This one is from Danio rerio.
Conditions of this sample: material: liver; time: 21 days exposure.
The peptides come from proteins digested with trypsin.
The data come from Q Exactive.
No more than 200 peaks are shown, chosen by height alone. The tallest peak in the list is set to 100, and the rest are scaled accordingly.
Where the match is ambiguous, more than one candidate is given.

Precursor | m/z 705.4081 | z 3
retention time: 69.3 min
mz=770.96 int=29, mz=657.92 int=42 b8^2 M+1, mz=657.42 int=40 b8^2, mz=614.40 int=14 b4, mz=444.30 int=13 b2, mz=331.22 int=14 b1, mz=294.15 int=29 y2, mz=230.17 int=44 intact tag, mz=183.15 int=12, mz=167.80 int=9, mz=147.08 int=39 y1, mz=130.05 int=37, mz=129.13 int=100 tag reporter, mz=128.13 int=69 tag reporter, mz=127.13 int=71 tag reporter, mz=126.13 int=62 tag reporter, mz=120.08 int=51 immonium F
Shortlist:
- [+229.1629]-TIVAINK[+229.1629]DPEAPIFQ (0.90)
PTMs: a TMT 6/10/11-plex tag on the N-terminus and a TMT 6/10/11-plex tag on K7; Molecular formula: C92[13C]8H162N20[15N]2O27; Error: -7.8 ppm; Protein: Electron transfer flavoprotein subunit alpha (etfa, Q7ZUS9); Position in protein: 296-310; Taxon: Danio rerio; Cleavage: one end was not made by the enzyme; Order not fixed by the main ion series: V3-A4, I5-D8, P9-I13